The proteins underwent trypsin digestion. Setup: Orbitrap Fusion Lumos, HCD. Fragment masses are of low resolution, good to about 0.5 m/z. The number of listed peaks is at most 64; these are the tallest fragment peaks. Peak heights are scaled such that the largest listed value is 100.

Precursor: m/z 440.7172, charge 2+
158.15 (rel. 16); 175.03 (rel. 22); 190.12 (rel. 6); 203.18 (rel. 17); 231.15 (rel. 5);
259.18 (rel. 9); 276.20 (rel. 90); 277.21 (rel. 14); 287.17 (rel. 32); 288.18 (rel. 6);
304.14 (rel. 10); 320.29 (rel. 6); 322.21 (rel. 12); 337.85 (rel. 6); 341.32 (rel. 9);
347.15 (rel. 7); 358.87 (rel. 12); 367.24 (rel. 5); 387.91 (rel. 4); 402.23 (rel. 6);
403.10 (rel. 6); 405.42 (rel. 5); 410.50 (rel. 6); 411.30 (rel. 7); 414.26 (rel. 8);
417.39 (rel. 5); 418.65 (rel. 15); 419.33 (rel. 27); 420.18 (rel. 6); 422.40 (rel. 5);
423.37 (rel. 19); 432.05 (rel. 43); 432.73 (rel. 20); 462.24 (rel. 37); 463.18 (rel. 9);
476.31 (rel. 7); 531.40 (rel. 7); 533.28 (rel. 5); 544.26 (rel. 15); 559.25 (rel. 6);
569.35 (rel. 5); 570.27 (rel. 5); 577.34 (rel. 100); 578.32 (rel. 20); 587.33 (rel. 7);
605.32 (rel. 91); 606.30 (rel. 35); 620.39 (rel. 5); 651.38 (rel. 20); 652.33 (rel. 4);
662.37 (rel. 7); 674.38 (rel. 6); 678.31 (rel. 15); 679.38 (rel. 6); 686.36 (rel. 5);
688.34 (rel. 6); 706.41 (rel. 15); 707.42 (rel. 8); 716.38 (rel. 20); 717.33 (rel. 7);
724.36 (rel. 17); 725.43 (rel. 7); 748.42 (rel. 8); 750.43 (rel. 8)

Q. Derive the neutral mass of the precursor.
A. 879.420 Da, the result of (m/z minus 1.00728) times 2.

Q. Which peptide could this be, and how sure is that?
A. FRDGETR
How sure: confident, 99%
Alternative assignments: none found

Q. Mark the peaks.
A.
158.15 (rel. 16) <y1-NH3>; 175.03 (rel. 22) <y1>; 190.12 (rel. 6) <?>; 203.18 (rel. 17) <?>; 231.15 (rel. 5) <?>;
259.18 (rel. 9) <y2-NH3>; 276.20 (rel. 90) <y2 or a2>; 277.21 (rel. 14) <?>; 287.17 (rel. 32) <b2-NH3>; 288.18 (rel. 6) <?>;
304.14 (rel. 10) <b2>; 320.29 (rel. 6) <?>; 322.21 (rel. 12) <?>; 337.85 (rel. 6) <?>; 341.32 (rel. 9) <?>;
347.15 (rel. 7) <?>; 358.87 (rel. 12) <?>; 367.24 (rel. 5) <?>; 387.91 (rel. 4) <?>; 402.23 (rel. 6) <b3-NH3>;
403.10 (rel. 6) <?>; 405.42 (rel. 5) <y3>; 410.50 (rel. 6) <?>; 411.30 (rel. 7) <?>; 414.26 (rel. 8) <?>;
417.39 (rel. 5) <?>; 418.65 (rel. 15) <?>; 419.33 (rel. 27) <b3>; 420.18 (rel. 6) <b3 13C>; 422.40 (rel. 5) <?>;
423.37 (rel. 19) <?>; 432.05 (rel. 43) <prec-H2O^2>; 432.73 (rel. 20) <?>; 462.24 (rel. 37) <y4>; 463.18 (rel. 9) <y4 13C>;
476.31 (rel. 7) <b4>; 531.40 (rel. 7) <?>; 533.28 (rel. 5) <?>; 544.26 (rel. 15) <?>; 559.25 (rel. 6) <y5-H2O>;
569.35 (rel. 5) <?>; 570.27 (rel. 5) <?>; 577.34 (rel. 100) <y5>; 578.32 (rel. 20) <y5 13C>; 587.33 (rel. 7) <b5-H2O>;
605.32 (rel. 91) <b5>; 606.30 (rel. 35) <b5 13C>; 620.39 (rel. 5) <?>; 651.38 (rel. 20) <?>; 652.33 (rel. 4) <?>;
662.37 (rel. 7) <?>; 674.38 (rel. 6) <?>; 678.31 (rel. 15) <?>; 679.38 (rel. 6) <?>; 686.36 (rel. 5) <?>;
688.34 (rel. 6) <b6-H2O>; 706.41 (rel. 15) <b6>; 707.42 (rel. 8) <b6 13C>; 716.38 (rel. 20) <y6-NH3>; 717.33 (rel. 7) <y6-NH3 13C>;
724.36 (rel. 17) <?>; 725.43 (rel. 7) <?>; 748.42 (rel. 8) <?>; 750.43 (rel. 8) <?>

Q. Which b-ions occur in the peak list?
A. b2, b3, b4, b5 and b6.

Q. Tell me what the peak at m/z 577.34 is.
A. m/z 577.34, ion y5, the last 5 residues (DGETR), charge 1+.

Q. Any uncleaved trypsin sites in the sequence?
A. Missed sites: 1, after R2.

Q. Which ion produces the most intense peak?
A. For m/z 577.34, the assignment is y5: the last 5 residues (DGETR), charge 1+.